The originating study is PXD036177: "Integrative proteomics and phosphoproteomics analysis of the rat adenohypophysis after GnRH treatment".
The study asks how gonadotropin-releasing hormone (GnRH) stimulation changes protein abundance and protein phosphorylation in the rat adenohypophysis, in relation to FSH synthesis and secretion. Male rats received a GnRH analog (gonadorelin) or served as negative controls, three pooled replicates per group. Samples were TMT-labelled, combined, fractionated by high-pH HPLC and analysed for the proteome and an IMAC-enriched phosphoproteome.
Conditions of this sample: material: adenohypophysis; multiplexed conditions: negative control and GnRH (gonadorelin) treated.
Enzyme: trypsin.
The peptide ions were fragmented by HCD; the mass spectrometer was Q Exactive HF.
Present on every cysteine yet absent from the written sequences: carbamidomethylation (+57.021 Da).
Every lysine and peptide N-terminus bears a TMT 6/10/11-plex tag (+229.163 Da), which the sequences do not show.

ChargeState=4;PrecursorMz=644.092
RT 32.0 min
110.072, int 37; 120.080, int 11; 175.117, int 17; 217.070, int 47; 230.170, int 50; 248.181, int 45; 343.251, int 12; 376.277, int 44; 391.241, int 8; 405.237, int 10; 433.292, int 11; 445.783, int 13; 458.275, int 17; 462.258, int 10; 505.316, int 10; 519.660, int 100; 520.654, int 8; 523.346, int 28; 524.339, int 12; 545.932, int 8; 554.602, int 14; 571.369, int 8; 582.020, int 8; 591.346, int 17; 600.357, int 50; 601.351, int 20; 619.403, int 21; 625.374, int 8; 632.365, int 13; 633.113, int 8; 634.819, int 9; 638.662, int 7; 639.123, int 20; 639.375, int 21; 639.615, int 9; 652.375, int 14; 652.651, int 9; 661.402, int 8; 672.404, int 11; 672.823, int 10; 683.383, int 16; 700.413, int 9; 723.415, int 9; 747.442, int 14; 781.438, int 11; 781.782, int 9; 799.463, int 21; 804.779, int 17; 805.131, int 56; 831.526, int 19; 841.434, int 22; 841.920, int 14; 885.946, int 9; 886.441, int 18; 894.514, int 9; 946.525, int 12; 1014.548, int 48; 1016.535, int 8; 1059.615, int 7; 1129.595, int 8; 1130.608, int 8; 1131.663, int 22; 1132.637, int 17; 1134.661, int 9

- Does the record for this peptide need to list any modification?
  None.

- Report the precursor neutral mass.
  Neutral mass = 4 × (m/z − 1.00728) = 2572.339 Da.

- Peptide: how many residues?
  The peptide is 18 residues long.

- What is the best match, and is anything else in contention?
  IVETHNEEYPHTFQVSGK [99%]

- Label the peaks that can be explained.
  [(376.277, "y1"), (433.292, "y2"), (619.403, "y4"), (747.442, "y5"), (894.514, "y6"), (1132.637, "y8"), (343.251, "b1"), (571.369, "b3"), (672.404, "b4"), (405.237, "b5²⁺"), (462.258, "b6²⁺"), (672.823, "b9²⁺"), (110.072, "imm(H)"), (120.080, "imm(F)"), (230.170, "whole tag")]

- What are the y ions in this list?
  y1, y2, y4, y5, y6 and y8.

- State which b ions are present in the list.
  b1, b3, b4, b5, b6 and b9.

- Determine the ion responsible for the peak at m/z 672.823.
  The signal at m/z 672.823 is annotated b9²⁺: the first 9 residues (IVETHNEEY), charge 2+.

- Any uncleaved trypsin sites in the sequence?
  No missed sites.